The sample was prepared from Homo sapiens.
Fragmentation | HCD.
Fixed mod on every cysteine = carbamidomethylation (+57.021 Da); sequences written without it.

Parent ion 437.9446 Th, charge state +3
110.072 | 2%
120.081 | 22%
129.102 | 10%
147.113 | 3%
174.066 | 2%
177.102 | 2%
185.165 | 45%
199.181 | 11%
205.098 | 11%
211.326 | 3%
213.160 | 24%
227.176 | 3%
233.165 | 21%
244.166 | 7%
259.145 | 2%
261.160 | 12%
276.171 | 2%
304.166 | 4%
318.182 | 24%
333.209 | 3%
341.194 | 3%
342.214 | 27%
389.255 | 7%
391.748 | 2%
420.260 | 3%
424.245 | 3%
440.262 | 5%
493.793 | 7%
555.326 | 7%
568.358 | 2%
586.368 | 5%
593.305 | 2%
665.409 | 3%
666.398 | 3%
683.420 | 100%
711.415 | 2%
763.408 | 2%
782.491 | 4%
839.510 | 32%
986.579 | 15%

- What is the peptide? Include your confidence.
  #1 VLIFGVPSRVPK (confidence 0.99)

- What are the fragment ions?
  120.081: imm F; 129.102: y1-H2O; 147.113: y1; 177.102: internal FG-CO; 185.165: a2; 199.181: internal LI-CO; 205.098: internal FG; 213.160: b2; 227.176: internal LI; 233.165: internal IF-CO; 244.166: y2; 261.160: internal IF; 304.166: internal FGV; 318.182: internal IFG; 333.209: y6-H2O 2+; 341.194: internal PSR; 342.214: y6 2+; 391.748: y7 2+; 420.260: y8 2+; 440.262: internal VPSR; 493.793: y9 2+; 568.358: y5-H2O; 586.368: y5; 665.409: y6-H2O; 666.398: y6-NH3; 683.420: y6; 782.491: y7; 839.510: y8; 986.579: y9

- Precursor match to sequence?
  Referenced to the computed m/z of 437.9431, the error is +3.4 ppm.

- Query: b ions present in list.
  b2.